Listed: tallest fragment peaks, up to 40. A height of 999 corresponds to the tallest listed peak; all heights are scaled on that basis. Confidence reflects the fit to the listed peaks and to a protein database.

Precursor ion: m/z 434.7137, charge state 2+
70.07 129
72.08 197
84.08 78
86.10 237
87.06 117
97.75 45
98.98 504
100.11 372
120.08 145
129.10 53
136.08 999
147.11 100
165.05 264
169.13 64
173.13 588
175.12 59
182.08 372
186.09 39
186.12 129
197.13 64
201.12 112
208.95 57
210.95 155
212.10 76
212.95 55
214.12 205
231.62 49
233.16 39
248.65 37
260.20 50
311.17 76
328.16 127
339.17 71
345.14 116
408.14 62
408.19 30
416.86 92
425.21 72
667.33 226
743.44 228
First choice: NVNPVYY
Assignment confidence: 98%
Modifications: none
Formula: C41H57N9O12
Mass error: +0.2 ppm
Share of listed intensity explained: 40%
Termini: one end was not made by the enzyme
Explained peaks:
Imm-P	70.07
Imm-V	72.08
a1	87.06
Imm-Y	136.08
y1	182.08
a2	186.12
b2	214.12
internal VNP	311.17
b3	328.16
y2	345.14
b4-NH3	408.19
b4	425.21

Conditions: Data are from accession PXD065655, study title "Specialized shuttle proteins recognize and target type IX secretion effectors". organism=Flavobacterium johnsoniae. Recorded for this sample: strain: CJ1827 (streptomycin-resistant derivative of ATCC 17061); material: cell lysate; medium: Casitone Yeast Extract (CYE); extract: anti-GFP co-immunoprecipitation after DSSO cross-linking. enzyme=trypsin. Data acquired on Q Exactive Plus. Where isotope peaks gave a fragment's charge, it was converted to its singly charged m/z.